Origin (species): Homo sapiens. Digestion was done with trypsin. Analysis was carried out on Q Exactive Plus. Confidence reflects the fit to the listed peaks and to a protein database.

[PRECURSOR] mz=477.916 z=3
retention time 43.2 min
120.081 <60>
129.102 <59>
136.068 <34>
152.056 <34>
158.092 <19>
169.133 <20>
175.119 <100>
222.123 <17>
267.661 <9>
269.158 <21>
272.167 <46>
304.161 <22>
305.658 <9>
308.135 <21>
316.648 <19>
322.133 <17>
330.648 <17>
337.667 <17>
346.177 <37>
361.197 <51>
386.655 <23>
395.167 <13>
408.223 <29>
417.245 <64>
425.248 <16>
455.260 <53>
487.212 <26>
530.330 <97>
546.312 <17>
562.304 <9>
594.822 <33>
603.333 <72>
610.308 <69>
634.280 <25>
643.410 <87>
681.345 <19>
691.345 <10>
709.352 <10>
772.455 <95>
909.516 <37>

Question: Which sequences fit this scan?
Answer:
1. KNS[Phospho]IHELLLER (99%)

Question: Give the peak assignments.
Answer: 175.119 [y1+], 304.161 [y2+], 417.245 [y3+], 530.330 [y4+], 643.410 [y5+], 772.455 [y6+], 909.516 [y7+], 455.260 [y7++], 330.648 [b5++], 395.167 [b6++], 158.092 [y1-NH3+], 546.312 [y9-H3PO4++], 603.333 [y10-H3PO4++], 425.248 [b4-H3PO4+], 562.304 [b5-H3PO4+], 322.133 [b5-NH3++], 691.345 [b6-H3PO4+], 346.177 [b6-H3PO4++], 386.655 [b6-NH3++]